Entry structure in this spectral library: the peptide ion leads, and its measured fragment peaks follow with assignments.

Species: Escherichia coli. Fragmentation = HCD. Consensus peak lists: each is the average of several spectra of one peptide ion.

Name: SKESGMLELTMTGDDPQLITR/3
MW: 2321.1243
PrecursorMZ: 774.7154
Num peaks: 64
104.053 4 imm M
118.059 2
129.102 4
169.133 12
175.119 2 y1
181.097 2
197.128 19
199.107 1 b2-NH3
203.085 6
205.098 4
214.155 3
216.134 2 b2
268.165 32
276.134 20
276.165 3 y2
280.165 4
298.175 8
304.132 10
339.202 4
351.202 3
357.159 9
358.180 2
364.226 3 y6^2
369.213 10
375.163 2
383.173 3
389.129 1
389.250 2 y3
399.206 1
401.181 2
422.240 2
429.215 2
440.250 5
454.249 4
470.242 5 y8-H2O^2
472.255 100
482.242 11
495.293 2
500.253 14
502.333 2 y4
525.284 3
526.269 2
527.266 2
543.297 4
553.279 27
555.292 7
571.290 24
573.302 19
620.269 1 b6
727.445 13 y6
733.354 2 b7
739.358 2
757.368 11
842.469 3 y7
862.398 4 b8
957.494 2 y8
975.475 2 b9
1014.518 8 y9
1058.510 2 b10-H2O
1076.521 2 b10
1091.555 2
1115.568 7 y10
1222.595 1
1246.598 2 y11
How sure: near certain